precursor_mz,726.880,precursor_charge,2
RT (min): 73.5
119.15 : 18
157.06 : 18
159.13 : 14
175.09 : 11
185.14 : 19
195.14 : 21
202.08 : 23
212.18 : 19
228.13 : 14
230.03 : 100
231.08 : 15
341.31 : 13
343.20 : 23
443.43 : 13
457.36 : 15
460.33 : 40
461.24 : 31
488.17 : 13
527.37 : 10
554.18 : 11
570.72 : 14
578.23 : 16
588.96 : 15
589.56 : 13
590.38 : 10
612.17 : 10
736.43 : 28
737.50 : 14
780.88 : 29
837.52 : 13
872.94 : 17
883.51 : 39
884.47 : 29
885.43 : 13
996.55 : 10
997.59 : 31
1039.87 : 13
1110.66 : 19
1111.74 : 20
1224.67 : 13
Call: TQINLFFEPSTR
Match confidence: firm
Modified residues: none
Chemical formula: C66H101N17O20
Calculated mass: 1451.7409 Da
Intensity explained: 48%
Backbone bonds with an ion: 8 of 11
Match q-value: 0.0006
Protein match: Aspartate carbamoyltransferase catalytic subunit (pyrB, A9W737)
Species: Methylorubrum extorquens
Residues whose order the peaks leave open: T1-Q2, P9-T11
Fragment matches: y1 175.09, y4 460.33, y5 589.56, y6 736.43, y7 883.51, y8 996.55, y9 1110.66, b2 230.03, b3 343.20, b4 457.36, y1-H2O 157.06, y4-NH3 443.43, b2-H2O 212.18, a2 202.08, y6 M+1 737.50

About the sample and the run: The sample material stems from Methylorubrum extorquens PA1. Conditions of this sample: strain: PA1; material: bacterial cells. The peptides result from digestion with trypsin. The instrument in this experiment was Orbitrap Fusion; ions were fragmented by HCD. Fragment m/z values are accurate only to about 0.5.